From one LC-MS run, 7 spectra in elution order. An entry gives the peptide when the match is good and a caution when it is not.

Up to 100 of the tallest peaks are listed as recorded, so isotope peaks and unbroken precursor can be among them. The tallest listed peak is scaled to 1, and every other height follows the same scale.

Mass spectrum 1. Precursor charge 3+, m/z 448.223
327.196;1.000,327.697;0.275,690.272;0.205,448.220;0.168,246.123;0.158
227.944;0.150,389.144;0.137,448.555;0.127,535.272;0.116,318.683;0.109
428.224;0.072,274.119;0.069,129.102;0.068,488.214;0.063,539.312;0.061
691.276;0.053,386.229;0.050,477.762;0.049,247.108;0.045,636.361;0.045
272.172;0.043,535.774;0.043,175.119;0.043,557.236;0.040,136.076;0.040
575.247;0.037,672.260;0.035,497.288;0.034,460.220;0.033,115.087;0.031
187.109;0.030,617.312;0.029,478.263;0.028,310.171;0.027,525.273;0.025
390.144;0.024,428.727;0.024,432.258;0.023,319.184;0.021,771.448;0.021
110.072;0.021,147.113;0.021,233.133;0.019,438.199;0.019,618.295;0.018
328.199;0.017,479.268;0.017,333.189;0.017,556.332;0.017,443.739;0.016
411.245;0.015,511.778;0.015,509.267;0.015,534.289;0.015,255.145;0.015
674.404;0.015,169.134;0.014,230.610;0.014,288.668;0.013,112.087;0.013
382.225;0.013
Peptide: unknown

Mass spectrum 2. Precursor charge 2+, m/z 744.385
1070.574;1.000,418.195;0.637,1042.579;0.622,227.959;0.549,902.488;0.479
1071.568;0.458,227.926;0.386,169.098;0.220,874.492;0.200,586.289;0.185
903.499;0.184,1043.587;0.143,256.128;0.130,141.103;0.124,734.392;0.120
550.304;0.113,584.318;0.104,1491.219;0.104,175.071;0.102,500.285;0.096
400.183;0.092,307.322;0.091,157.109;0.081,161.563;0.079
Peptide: RPPAQPSPAPAPASSG
Posterior probability: 90%
Mods: none | Molecular formula: C64H102N20O21 | Monoisotopic mass: 1486.7528 Da | Share of listed intensity explained: 71% | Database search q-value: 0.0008 | Order not fixed by the main ion series: R1-Q5, P6-S7, P8-A9, P10-A11, A13-G16
Ion assignments:
141.103	int. PA-CO
169.098	int. PA
175.071	int. SS
256.128	int. SPA
400.183	y5-H2O
418.195	y5
550.304	b5
584.318	b12 2+
586.289	y7
734.392	b7
874.492	a9
902.488	b9
903.499	b9 isotope
1042.579	a11
1043.587	a11 isotope
1070.574	b11

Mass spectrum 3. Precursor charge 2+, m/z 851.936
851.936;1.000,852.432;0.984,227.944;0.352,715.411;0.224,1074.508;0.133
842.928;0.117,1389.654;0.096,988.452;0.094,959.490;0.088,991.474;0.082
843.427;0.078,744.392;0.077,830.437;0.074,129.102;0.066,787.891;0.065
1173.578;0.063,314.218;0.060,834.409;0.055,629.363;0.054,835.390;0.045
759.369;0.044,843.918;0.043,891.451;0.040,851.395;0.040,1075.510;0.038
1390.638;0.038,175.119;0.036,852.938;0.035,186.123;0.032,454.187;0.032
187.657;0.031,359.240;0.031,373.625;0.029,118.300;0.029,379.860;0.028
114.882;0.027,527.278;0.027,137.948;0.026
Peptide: KGKSEVDEN[Deamidated]GAVEIAR
Posterior probability: 99%
Mods: deamidation on N9 | Molecular formula: C70H119N21O28 | Monoisotopic mass: 1701.8533 Da | Share of listed intensity explained: 78% | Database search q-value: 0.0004 | Order not fixed by the main ion series: S4-E5, G10-E13, I14-A15
Ion assignments:
175.119	y1
186.123	b2
314.218	b3
359.240	y3
629.363	b6
715.411	y7
744.392	b7
759.369	y14 2+
787.891	y15 2+
830.437	y8
842.928	prec-H2O 2+
843.427	prec-H2O 2+ isotope
851.936	prec 2+
852.432	prec 2+ isotope
852.938	prec 2+ 2nd isotope
959.490	y9
988.452	b9
1074.508	y10
1075.510	y10 isotope
1173.578	y11
1389.654	y13

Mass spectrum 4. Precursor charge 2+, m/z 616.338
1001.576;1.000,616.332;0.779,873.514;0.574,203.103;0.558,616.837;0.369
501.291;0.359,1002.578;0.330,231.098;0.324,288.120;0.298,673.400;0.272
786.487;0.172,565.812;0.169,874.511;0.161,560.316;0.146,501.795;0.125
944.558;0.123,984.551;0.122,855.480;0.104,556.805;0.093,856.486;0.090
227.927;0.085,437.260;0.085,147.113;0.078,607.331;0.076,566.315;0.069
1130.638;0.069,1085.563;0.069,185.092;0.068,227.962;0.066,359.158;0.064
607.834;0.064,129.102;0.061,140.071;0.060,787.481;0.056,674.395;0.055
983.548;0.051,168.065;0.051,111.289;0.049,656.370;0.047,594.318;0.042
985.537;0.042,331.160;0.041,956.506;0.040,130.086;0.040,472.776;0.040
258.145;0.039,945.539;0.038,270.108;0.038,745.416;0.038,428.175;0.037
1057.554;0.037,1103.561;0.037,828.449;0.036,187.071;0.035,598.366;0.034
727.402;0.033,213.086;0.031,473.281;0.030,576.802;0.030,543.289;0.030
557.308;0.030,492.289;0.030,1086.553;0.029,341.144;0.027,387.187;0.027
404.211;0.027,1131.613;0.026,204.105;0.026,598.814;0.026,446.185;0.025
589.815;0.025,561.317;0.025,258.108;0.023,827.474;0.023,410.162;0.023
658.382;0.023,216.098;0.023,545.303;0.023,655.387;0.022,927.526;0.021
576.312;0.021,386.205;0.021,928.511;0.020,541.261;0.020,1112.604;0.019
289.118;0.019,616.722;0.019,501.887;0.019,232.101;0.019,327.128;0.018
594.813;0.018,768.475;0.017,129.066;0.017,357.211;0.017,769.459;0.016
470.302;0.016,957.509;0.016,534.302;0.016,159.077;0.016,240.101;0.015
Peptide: TEGASILRQEK
Posterior probability: 99%
Mods: none | Molecular formula: C51H90N16O19 | Monoisotopic mass: 1230.6568 Da | Share of listed intensity explained: 72% | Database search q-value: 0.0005 | Order not fixed by the main ion series: none
Ion assignments:
129.066	int. GA
129.102	y1-H2O
130.086	y1-NH3
147.113	y1
159.077	int. AS
187.071	int. EG
203.103	a2
204.105	a2 isotope
213.086	b2-H2O
216.098	int. GAS
231.098	b2
232.101	b2 isotope
240.101	int. QE-H2O
258.108	int. QE
258.145	y2-H2O
270.108	b3-H2O
288.120	b3
331.160	a4
341.144	b4-H2O
359.158	b4
386.205	y3-H2O
387.187	y3-NH3
404.211	y3
428.175	b5-H2O
437.260	y7 2+
446.185	b5
472.776	y8 2+
473.281	y8 2+ isotope
492.289	y9-H2O 2+
501.291	y9 2+
501.795	y9 2+ isotope
541.261	b6-H2O
543.289	b10 2+
556.805	y10-H2O 2+
557.308	y10-H2O 2+ isotope
560.316	y4
561.317	y4 isotope
565.812	y10 2+
566.315	y10 2+ isotope
607.331	prec-H2O 2+
607.834	prec-H2O 2+ isotope
655.387	y5-H2O
656.370	y5-NH3
673.400	y5
768.475	y6-H2O
769.459	y6-NH3
786.487	y6
828.449	b8
873.514	y7
874.511	y7 isotope
927.526	y8-NH3
944.558	y8
956.506	b9
957.509	b9 isotope
983.548	y9-H2O
984.551	y9-NH3
1001.576	y9
1002.578	y9 isotope
1085.563	b10
1112.604	y10-H2O
1130.638	y10

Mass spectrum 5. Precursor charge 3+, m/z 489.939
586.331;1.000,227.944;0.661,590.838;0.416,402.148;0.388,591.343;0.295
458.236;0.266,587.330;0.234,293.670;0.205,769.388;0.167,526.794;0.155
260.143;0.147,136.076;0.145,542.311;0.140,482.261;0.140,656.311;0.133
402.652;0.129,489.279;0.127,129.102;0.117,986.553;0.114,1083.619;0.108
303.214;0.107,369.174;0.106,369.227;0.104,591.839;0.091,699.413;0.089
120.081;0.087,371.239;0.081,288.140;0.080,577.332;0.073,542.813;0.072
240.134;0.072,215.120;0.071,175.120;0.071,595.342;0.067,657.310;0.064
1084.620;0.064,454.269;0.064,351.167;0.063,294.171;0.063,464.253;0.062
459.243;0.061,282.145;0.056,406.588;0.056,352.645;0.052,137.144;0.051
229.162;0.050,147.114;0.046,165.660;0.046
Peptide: IC[Propionamide]PPSSLLPADRK
Posterior probability: 75%
Ion assignments:
129.102	y1-H2O
147.114	y1
260.143	a2
282.145	int. PPS
288.140	b2
293.670	y5 2+
294.171	y5 2+ isotope
303.214	y2
369.174	int. PPSS
482.261	int. PPSSL
542.311	y10 2+
542.813	y10 2+ isotope
586.331	y5
587.330	y5 isotope
590.838	y11 2+
591.343	y11 2+ isotope
591.839	y11 2+ 2nd isotope
595.342	int. PPSSLL
656.311	b6
657.310	b6 isotope
699.413	y6
769.388	b7
986.553	y9
1083.619	y10
1084.620	y10 isotope

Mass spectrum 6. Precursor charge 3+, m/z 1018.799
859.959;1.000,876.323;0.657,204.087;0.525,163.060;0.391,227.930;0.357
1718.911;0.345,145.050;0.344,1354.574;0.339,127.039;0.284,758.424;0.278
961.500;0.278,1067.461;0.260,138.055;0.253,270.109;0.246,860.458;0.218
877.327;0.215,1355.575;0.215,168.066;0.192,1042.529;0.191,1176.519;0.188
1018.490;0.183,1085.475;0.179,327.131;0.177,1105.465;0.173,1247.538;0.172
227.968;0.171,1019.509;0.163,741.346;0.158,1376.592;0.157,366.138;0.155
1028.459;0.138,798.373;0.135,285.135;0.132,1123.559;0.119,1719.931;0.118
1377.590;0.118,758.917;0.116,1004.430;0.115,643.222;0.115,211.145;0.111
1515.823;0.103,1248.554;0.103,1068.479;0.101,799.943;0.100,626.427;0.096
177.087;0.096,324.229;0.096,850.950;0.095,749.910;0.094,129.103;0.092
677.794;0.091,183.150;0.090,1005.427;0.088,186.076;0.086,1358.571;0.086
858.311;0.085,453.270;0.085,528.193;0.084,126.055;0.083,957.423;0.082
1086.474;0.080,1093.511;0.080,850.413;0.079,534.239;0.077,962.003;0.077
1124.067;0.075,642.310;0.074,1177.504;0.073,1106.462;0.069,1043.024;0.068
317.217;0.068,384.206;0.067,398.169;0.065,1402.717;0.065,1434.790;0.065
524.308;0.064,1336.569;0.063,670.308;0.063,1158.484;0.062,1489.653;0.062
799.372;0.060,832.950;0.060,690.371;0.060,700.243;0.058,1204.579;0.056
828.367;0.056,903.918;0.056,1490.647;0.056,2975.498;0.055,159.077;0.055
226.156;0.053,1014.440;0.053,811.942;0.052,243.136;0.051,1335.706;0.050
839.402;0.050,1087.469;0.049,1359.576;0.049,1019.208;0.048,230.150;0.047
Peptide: ASEPKEGEEAGPGDPLLEAATKPGDEEDGSA as its M+1 isotope
Posterior probability: 99%
Mods: none | Molecular formula: C126H197N33O55 | Monoisotopic mass: 3052.3633 Da | Share of listed intensity explained: 38% | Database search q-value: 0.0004 | Order not fixed by the main ion series: A1-S2, E3-E6, G7-E8, P12-D14, P15-L16, P23-G29, S30-A31
Ion assignments:
159.077	b2
177.087	y2
270.109	b3-H2O
324.229	int. PLL
327.131	int. GPGD
453.270	int. PLLE
524.308	int. PLLEA
528.193	int. PGDEE
534.239	b11-H2O 2+
642.310	b6
643.222	int. PGDEED
670.308	int. PKEGEE
677.794	b14 2+
828.367	b8
839.402	b17 2+
850.413	y17 2+
858.311	y9-H2O
876.323	y9
877.327	y9 isotope
903.918	b18 2+
957.423	b9
1004.430	y10
1005.427	y10 isotope
1028.459	b10
1067.461	b11-H2O
1085.475	b11
1086.474	b11 isotope
1087.469	b11 2nd isotope
1105.465	y11
1106.462	y11 isotope
1158.484	y12-H2O
1176.519	y12
1247.538	y13
1336.569	b14-H2O
1354.574	b14
1355.575	b14 isotope
1358.571	y14-H2O
1359.576	y14-H2O isotope
1376.592	y14
1377.590	y14 isotope
1489.653	y15
1490.647	y15 isotope

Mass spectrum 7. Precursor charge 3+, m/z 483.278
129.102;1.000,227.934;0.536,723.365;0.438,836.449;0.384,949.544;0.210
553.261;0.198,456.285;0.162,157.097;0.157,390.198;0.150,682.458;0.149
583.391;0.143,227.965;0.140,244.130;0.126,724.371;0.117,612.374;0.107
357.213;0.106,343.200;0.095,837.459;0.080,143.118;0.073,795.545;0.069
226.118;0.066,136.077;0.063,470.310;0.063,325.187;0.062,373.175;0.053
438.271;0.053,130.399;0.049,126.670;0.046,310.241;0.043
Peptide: GVVDKLIGLYNQ[Deamidated]K
Posterior probability: 70%
Other candidates: GVVDKLIGLYN[Deamidated]QK, 30%
Ion assignments, taking the likeliest candidate:
129.102	a2
136.077	immonium Y
157.097	b2
244.130	int. DK
343.200	int. VDK
357.213	int. DKL
373.175	y3-NH3
390.198	y3
553.261	y4
612.374	b6
723.365	y6
724.371	y6 isotope
836.449	y7
837.459	y7 isotope
949.544	y8

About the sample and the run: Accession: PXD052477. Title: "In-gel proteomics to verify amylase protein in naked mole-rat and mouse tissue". Organisms in this study: Mus musculus and Heterocephalus glaber. enzyme=trypsin. MS instrument: Orbitrap Exploris 480 | fragmentation: HCD.